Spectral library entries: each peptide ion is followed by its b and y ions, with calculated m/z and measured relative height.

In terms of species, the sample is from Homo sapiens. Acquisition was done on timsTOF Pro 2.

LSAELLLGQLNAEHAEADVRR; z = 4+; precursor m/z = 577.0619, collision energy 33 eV
productMz 401.203; i 84.7; annotation b4
productMz 430.288; i 79.6; annotation y3
productMz 477.249; i 77.5; annotation y8²⁺
productMz 514.287; i 46.9; annotation b5
productMz 577.289; i 91.8; annotation y10²⁺
productMz 616.353; i 100.0; annotation y5
productMz 627.371; i 46.9; annotation b6
productMz 634.311; i 94.9; annotation y11²⁺
productMz 690.853; i 59.2; annotation y12²⁺
productMz 783.393; i 97.9; annotation y14²⁺
productMz 816.432; i 71.4; annotation y7
productMz 839.935; i 56.1; annotation y15²⁺
productMz 953.491; i 29.6; annotation y8
productMz 1082.534; i 55.1; annotation y9
productMz 1380.698; i 27.5; annotation y12

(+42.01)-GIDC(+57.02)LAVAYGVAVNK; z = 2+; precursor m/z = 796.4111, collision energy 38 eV
productMz 431.261; i 34.4; annotation y4
productMz 530.330; i 61.5; annotation y5
productMz 587.351; i 83.3; annotation y6
productMz 601.265; i 46.9; annotation b5
productMz 1005.471; i 45.8; annotation b9
productMz 1062.492; i 49.0; annotation b10
productMz 1161.561; i 100.0; annotation b11

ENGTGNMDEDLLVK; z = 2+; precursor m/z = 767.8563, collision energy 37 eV
productMz 359.265; i 92.6; annotation y3
productMz 402.162; i 31.5; annotation b4
productMz 459.183; i 63.9; annotation b5
productMz 587.376; i 58.3; annotation y5
productMz 716.419; i 100.0; annotation y6
productMz 831.446; i 44.4; annotation y7
productMz 962.486; i 50.0; annotation y8
productMz 1076.529; i 26.9; annotation y9
productMz 1133.551; i 80.6; annotation y10
productMz 1291.620; i 27.8; annotation y12

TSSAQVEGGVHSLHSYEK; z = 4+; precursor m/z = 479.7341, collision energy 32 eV
productMz 276.155; i 87.3; annotation y2
productMz 439.219; i 38.2; annotation y3
productMz 475.215; i 44.6; annotation b5
productMz 526.251; i 55.5; annotation y4
productMz 527.252; i 100.0; annotation b11²⁺
productMz 570.768; i 52.7; annotation b12²⁺
productMz 574.283; i 54.5; annotation b6
productMz 607.302; i 89.1; annotation y11²⁺
productMz 663.310; i 37.3; annotation y5
productMz 760.347; i 56.3; annotation b8
productMz 776.394; i 50.9; annotation y6
productMz 863.426; i 47.3; annotation y7
productMz 864.421; i 47.3; annotation y16²⁺
productMz 1000.485; i 30.9; annotation y8
productMz 1342.639; i 32.7; annotation y12

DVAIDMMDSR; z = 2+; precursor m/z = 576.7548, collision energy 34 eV
productMz 215.103; i 100.0; annotation b2
productMz 262.151; i 50.0; annotation y2
productMz 377.178; i 63.1; annotation y3
productMz 508.218; i 14.8; annotation y4
productMz 639.259; i 57.4; annotation y5
productMz 754.286; i 44.3; annotation y6
productMz 867.370; i 80.3; annotation y7
productMz 938.407; i 47.5; annotation y8

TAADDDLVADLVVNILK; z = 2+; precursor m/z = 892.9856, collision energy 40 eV
productMz 260.197; i 37.9; annotation y2
productMz 359.156; i 54.8; annotation b4
productMz 474.183; i 50.8; annotation b5
productMz 487.324; i 38.7; annotation y4
productMz 586.392; i 43.6; annotation y5
productMz 589.210; i 20.2; annotation b6
productMz 685.461; i 45.2; annotation y6
productMz 702.294; i 55.7; annotation b7
productMz 798.545; i 37.9; annotation y7
productMz 801.362; i 100.0; annotation b8
productMz 872.400; i 37.9; annotation b9
productMz 913.572; i 62.1; annotation y8
productMz 984.609; i 41.9; annotation y9
productMz 987.427; i 27.4; annotation b10
productMz 1083.677; i 8.1; annotation y10
productMz 1196.761; i 44.4; annotation y11
productMz 1311.788; i 48.4; annotation y12
productMz 1541.842; i 7.3; annotation y14

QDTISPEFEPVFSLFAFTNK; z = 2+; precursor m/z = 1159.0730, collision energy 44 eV
productMz 345.140; i 100.0; annotation b3
productMz 458.225; i 32.1; annotation b4
productMz 509.272; i 69.2; annotation y4
productMz 545.257; i 80.8; annotation b5
productMz 580.309; i 50.0; annotation y5
productMz 727.377; i 37.2; annotation y6
productMz 1047.463; i 78.2; annotation b9
productMz 1173.630; i 11.5; annotation y10
productMz 1675.837; i 46.1; annotation y14

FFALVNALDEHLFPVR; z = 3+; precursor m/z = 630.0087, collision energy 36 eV
productMz 371.240; i 39.4; annotation y3
productMz 479.265; i 29.6; annotation b4
productMz 506.764; i 67.6; annotation y8²⁺
productMz 518.309; i 43.7; annotation y4
productMz 563.306; i 48.6; annotation y9²⁺
productMz 598.825; i 6.3; annotation y10²⁺
productMz 631.393; i 14.8; annotation y5
productMz 655.846; i 100.0; annotation y11²⁺
productMz 705.380; i 54.9; annotation y12²⁺
productMz 768.452; i 42.3; annotation y6
productMz 897.494; i 33.8; annotation y7
productMz 1012.521; i 19.7; annotation y8
productMz 1125.605; i 18.3; annotation y9
productMz 1196.642; i 35.9; annotation y10
productMz 1310.685; i 15.5; annotation y11